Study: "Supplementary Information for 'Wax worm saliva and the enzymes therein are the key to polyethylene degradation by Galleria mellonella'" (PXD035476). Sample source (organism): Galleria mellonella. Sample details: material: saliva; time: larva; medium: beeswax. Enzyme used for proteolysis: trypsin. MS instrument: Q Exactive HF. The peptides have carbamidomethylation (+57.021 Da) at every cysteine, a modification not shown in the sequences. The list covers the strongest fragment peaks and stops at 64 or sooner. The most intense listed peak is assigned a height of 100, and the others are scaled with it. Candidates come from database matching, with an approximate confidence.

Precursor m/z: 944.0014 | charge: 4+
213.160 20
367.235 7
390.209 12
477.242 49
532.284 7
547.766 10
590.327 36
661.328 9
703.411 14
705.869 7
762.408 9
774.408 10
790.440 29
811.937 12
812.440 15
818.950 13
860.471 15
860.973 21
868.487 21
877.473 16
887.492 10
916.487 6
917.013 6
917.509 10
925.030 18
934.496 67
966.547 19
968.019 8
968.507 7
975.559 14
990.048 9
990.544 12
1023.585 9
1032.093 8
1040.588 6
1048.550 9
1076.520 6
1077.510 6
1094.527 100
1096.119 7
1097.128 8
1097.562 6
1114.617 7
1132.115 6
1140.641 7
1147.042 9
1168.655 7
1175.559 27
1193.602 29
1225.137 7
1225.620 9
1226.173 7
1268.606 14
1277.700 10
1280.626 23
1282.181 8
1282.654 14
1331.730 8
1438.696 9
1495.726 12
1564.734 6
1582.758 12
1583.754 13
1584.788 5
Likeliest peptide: IVGGSAAALGNHPHLGGLLITLQSGGTSVCGSSLLSNTR (near certain)
PTMs: only the fixed ones; Molecular formula: C160H270N50O53S; Calculated mass: 3771.9690 Da; Error: +2.0 ppm; Intensity explained: 68%; Backbone bonds with an ion: 21 of 38; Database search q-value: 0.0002; Observed mass: 3771.976 Da
Peak identities:
213.160 20 b2
367.235 7 unassigned
390.209 12 y3
477.242 49 y4
532.284 7 unassigned
547.766 10 y10^2+
590.327 36 y5
661.328 9 unassigned
703.411 14 y6
705.869 7 unassigned
762.408 9 unassigned
774.408 10 unassigned
790.440 29 y7
811.937 12 b18^2+
812.440 15 b18^2+ M+1
818.950 13 unassigned
860.471 15 unassigned
860.973 21 unassigned
868.487 21 b19^2+
877.473 16 y8
887.492 10 unassigned
916.487 6 y9-18
917.013 6 unassigned
917.509 10 unassigned
925.030 18 b20^2+
934.496 67 y9
966.547 19 b21-18^2+
968.019 8 unassigned
968.507 7 unassigned
975.559 14 b21^2+
990.048 9 unassigned
990.544 12 unassigned
1023.585 9 b22-17^2+
1032.093 8 b22^2+
1040.588 6 unassigned
1048.550 9 b12
1076.520 6 y10-18
1077.510 6 y10-17
1094.527 100 y10
1096.119 7 b23^2+
1097.128 8 unassigned
1097.562 6 unassigned
1114.617 7 unassigned
1132.115 6 unassigned
1140.641 7 unassigned
1147.042 9 unassigned
1168.655 7 unassigned
1175.559 27 unassigned
1193.602 29 y11
1225.137 7 unassigned
1225.620 9 unassigned
1226.173 7 unassigned
1268.606 14 unassigned
1277.700 10 unassigned
1280.626 23 y12
1282.181 8 b28-17^2+
1282.654 14 b14
1331.730 8 b29-17^2+
1438.696 9 y14
1495.726 12 y15
1564.734 6 y16-18
1582.758 12 y16
1583.754 13 y16 M+1
1584.788 5 unassigned